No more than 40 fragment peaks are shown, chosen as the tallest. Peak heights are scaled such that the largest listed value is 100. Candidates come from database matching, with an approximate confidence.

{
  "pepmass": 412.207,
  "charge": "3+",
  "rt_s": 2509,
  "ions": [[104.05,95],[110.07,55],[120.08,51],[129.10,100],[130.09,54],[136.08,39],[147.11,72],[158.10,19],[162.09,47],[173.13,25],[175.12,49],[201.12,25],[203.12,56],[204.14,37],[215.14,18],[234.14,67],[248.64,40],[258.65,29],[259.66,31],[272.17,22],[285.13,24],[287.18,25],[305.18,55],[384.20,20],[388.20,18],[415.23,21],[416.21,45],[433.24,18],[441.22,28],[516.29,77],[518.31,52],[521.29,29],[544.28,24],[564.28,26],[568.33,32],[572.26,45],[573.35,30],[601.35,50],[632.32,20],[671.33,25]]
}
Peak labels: 147.11 -> y1 +K, 204.14 -> y2 +G, 305.18 -> y3 +T, 433.24 -> y4 +Q, 564.28 -> y5 +M, 384.20 -> b3 +VFH, 441.22 -> b4 +G, 572.26 -> b5 +M, 671.33 -> b6 +V, 129.10 -> y1-H2O, 130.09 -> y1-NH3, 415.23 -> y4-H2O, 416.21 -> y4-NH3, 285.13 -> internal FH, 104.05 -> imm. M, 110.07 -> imm. H, 120.08 -> imm. F
Candidates:
#1 VFHGMVMQTGK, 0.99
Chemical formula: C54H87N15O14S2
Share of listed intensity explained: 48%

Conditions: Source organism: Drosophila melanogaster. Protein cleavage by trypsin. Spectra were acquired by HCD fragmentation; the instrument was Q Exactive.